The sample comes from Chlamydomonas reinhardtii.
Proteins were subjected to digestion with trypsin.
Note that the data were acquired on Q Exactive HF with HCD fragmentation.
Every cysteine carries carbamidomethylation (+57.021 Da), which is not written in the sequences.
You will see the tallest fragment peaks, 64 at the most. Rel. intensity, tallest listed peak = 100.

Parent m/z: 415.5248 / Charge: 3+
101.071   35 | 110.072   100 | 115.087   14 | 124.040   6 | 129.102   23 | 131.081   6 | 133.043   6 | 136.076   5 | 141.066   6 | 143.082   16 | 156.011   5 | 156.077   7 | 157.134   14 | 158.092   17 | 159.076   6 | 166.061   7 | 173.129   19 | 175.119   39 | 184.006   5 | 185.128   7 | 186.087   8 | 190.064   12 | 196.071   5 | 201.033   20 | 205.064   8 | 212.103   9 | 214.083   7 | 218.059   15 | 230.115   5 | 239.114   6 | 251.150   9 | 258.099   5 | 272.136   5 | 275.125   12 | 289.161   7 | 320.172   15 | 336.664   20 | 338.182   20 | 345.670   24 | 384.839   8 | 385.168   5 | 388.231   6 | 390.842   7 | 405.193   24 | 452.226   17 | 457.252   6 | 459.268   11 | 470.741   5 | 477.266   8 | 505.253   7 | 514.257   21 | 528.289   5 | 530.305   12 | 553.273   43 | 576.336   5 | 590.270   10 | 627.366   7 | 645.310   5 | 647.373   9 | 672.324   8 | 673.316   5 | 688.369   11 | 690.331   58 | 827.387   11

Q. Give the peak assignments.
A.
mz,ion
110.072,Imm-H
133.043,Imm-C(cam)
136.076,Imm-Y
158.092,y1-NH3
175.119,y1
190.064,a2
218.059,b2
239.114,internal-HT
251.150,internal-IH
272.136,y2-NH3
275.125,internal-HH
289.161,y2
320.172,internal-SIH-H2O
336.664,y5-H2O++
338.182,internal-SIH
345.670,y5++
405.193,y6-H2O++
452.226,y3
470.741,y7++
505.253,y8-H2O++
514.257,y8++
553.273,y4
672.324,y5-H2O
690.331,y5
827.387,y6

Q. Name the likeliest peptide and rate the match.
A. {"GCSIHHTYNR": "very high"}

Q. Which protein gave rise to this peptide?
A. Fibrocystin-L (CHLRE_07g340450v5, A0A2K3DKH4), residues 2595 to 2604.

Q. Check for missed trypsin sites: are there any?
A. Count: 0.

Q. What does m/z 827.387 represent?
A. The peak at m/z 827.387 is the ion y6, which here means the last 6 residues (HHTYNR), charge 1+.

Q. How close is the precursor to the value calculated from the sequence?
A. Error +0.7 ppm vs. calculated m/z 415.5245.